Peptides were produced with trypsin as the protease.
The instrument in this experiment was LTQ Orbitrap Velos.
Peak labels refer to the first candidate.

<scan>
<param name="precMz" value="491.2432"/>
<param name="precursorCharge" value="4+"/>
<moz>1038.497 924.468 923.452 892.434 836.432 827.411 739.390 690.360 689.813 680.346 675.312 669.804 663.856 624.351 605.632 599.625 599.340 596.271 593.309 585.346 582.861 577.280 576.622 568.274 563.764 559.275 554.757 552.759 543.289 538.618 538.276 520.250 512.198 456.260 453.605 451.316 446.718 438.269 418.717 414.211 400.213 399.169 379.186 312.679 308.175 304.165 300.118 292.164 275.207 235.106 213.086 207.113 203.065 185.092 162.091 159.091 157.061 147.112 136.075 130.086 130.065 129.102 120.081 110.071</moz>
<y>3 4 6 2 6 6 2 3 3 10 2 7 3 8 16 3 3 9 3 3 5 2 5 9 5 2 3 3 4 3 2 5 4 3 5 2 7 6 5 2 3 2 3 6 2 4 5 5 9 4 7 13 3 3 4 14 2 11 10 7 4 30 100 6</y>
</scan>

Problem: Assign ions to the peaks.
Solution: 110.071 H immonium | 120.081 F immonium | 129.102 y1-18 | 130.086 y1-17 | 136.075 Y immonium | 147.112 y1 | 159.091 W immonium | 185.092 internal SP | 203.065 internal SD | 207.113 a2 | 213.086 internal PD | 235.106 b2 | 275.207 y2 | 292.164 internal YK | 300.118 internal PDS | 304.165 y4-17^2 | 312.679 y4^2 | 379.186 y9^3 | 399.169 internal PDW | 414.211 b7^2 | 418.717 y6^2 | 438.269 y3 | 512.198 internal PDSPD | 520.250 b9^2 | 538.276 y13^3 | 554.757 b10-18^2 | 559.275 y9-18^2 | 563.764 b10^2 | 568.274 y9^2 | 576.622 y14^3 | 605.632 y15^3 | 624.351 y4 | 669.804 b12^2 | 690.360 b6 | 739.390 y5 | 827.411 b7 | 836.432 y6 | 923.452 y7 | 924.468 b8 | 1038.497 y8

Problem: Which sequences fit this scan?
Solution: {"FSDALRHPDSPDWYKK": 0.99}

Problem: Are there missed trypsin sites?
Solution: 2 missed: after R6 and K15.

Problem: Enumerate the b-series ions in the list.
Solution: b2, b6, b7, b8, b9, b10 and b12.

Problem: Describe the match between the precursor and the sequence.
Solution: By calculation the m/z is 491.2431, which means an error of +0.3 ppm.

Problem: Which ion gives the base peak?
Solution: The peak at m/z 120.081 is assigned to F immonium, which represents the immonium ion of phenylalanine.